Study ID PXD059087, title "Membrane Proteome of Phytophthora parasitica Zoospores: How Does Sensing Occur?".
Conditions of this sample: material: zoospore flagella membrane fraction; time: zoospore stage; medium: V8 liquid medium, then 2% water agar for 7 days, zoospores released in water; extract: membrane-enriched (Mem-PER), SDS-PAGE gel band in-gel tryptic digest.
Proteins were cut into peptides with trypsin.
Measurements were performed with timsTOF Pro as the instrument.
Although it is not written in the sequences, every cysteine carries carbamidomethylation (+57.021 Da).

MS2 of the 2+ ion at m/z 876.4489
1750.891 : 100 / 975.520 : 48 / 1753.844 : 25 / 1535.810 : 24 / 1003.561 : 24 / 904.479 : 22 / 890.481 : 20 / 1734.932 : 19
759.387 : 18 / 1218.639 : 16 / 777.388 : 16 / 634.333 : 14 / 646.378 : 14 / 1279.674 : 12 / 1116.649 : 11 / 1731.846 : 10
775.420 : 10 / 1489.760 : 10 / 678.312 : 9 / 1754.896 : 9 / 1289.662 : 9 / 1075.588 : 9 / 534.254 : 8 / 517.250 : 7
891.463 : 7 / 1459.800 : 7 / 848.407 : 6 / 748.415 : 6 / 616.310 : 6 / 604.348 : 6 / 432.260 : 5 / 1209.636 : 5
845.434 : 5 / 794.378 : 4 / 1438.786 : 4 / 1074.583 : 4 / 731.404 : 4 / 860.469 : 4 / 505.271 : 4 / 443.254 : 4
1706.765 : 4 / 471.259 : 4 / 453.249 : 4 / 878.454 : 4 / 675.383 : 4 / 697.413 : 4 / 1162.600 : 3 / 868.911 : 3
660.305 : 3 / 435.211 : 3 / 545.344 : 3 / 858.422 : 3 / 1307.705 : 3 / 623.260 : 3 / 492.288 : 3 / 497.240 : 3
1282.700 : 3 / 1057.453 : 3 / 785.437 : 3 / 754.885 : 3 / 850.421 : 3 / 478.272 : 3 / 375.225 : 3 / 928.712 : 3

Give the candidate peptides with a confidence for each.
VYAEAGSVAEETLGSIR
ID confidence: 0.99

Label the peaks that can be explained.
432.260 = y4, 545.344 = y5, 646.378 = y6, 775.420 = y7, 904.479 = y8, 975.520 = y9, 1074.583 = y10, 1218.639 = y12, 1289.662 = y13, 1489.760 = y15, 534.254 = b5, 678.312 = b7, 777.388 = b8, 848.407 = b9, 660.305 = b7-H2O
Looks chimeric with: TIAGGAYLLNTASAATVR/2 at m/z 875.48, with 471.259 = b6, 604.348 = y6, 675.383 = y7, 1003.561 = y10, 1075.588 = b11, 1116.649 = y11